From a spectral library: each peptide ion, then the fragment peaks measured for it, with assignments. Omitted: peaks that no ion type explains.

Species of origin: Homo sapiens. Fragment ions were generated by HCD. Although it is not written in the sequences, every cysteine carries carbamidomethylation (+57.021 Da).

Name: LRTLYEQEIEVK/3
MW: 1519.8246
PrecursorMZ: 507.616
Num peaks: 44
129.103 27 y1-H2O+
130.087 17 y1-NH3+
136.076 100 imm. Y
147.113 25 y1+
187.144 21 internal TL-CO
197.129 11 internal TL-H2O
215.140 13 internal TL
225.123 8 internal EI-H2O
228.171 9 y2-H2O+
240.098 21 internal EQ-H2O
243.134 16 internal EI
246.182 55 y2+
253.165 20 b2-NH3+
258.108 6 internal EQ
265.118 7 internal YE-CO
270.193 14 b2+
293.114 13 internal YE
342.203 2 internal IEV
343.246 6 a3+
353.230 2 b3-H2O+
354.166 13 internal EIE-H2O
354.212 5 b3-NH3+
357.213 37 y3-H2O+
371.241 24 b3+
372.178 7 internal EIE
375.225 17 y3+
456.330 26 a4+
466.317 3 b4-H2O+
484.325 82 b4+
488.309 34 y4+
500.239 3 internal EQEI
599.341 12 y5-H2O+
617.351 29 y5+
619.394 33 a5+
647.389 69 b5+
727.403 3 y6-H2O+
728.382 26 y6-NH3+
745.407 15 y6+
748.439 15 a6+
776.434 31 b6+
856.447 7 y7-H2O+
874.452 3 y7+
904.487 7 b7+
1033.529 6 b8+
Confidence in the match: 0.99

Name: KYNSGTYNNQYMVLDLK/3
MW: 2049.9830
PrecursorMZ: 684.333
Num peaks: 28
101.071 8 imm. Q
104.053 7 imm. M
129.102 31 y1-H2O+
130.086 9 y1-NH3+
136.075 100 imm. Y
147.112 17 y1+
260.196 25 y2+
328.186 7 internal VLD
375.224 13 y3+
459.223 6 internal MVLD
488.306 20 y4+
513.217 5 b9-NH3++
521.732 5 b9++
522.231 7 b9++ 13C
577.243 6 b10-NH3++
585.759 5 b10++
587.373 25 y5+
633.302 8 b6-H2O+
651.307 17 b6+
718.415 39 y6+
814.370 11 b7+
881.477 36 y7+
911.385 6 b8-NH3+
928.416 12 b8+
992.503 6 y8-NH3+
1042.449 5 b9+
1123.585 5 y9+
1170.512 5 b10+
Confidence in the match: 0.99

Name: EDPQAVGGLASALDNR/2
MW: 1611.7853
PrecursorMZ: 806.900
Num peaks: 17
175.119 9 y1+
226.118 34 internal PQ
289.161 17 y2+
297.156 27 internal PQA
396.224 17 internal PQAV
452.179 16 b4-H2O+
523.211 10 b5-H2O+
541.227 22 b5+
588.304 5 y5+
640.295 19 b6+
675.340 20 y6+
684.866 27 y14++
746.379 24 y7+
916.478 9 y9+
973.505 100 y10+
1072.573 36 y11+
1143.605 10 y12+
Confidence in the match: 0.99

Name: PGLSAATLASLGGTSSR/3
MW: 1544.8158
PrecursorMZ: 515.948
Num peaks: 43
112.088 2 imm. R-NH3
155.082 7 b2+
158.094 4 y1-NH3+
159.077 2 internal SA
173.130 12 internal LS-CO
175.120 11 y1+
183.114 2 internal LS-H2O
185.129 2 internal LA
187.146 4 internal TL-CO
201.125 4 internal LS
215.140 2 internal TL
216.099 2 internal GGT
240.173 2 a3+
245.127 5 y2-NH3+
258.147 2 internal GLS
262.152 3 y2+
268.167 6 b3+
273.636 2 y6-H2O++
332.158 3 y3-NH3+
337.189 4 b4-H2O+
349.186 5 y3+
408.227 5 b5-H2O+
426.237 8 b5+
432.224 2 y4-H2O+
450.234 4 y4+
469.281 2 a6+
479.264 4 b6-H2O+
489.245 3 y5-H2O+
497.276 9 b6+
507.256 24 y5+
546.267 13 y6-H2O+
564.277 100 y6+
580.312 33 b7-H2O+
598.323 13 b7+
677.362 10 y7+
693.400 8 b8-H2O+
711.412 4 b8+
746.388 5 y8-H2O+
764.395 14 y8+
782.442 2 b9+
817.418 5 y9-H2O+
835.435 5 y9+
851.473 4 b10-H2O+
Confidence in the match: 0.99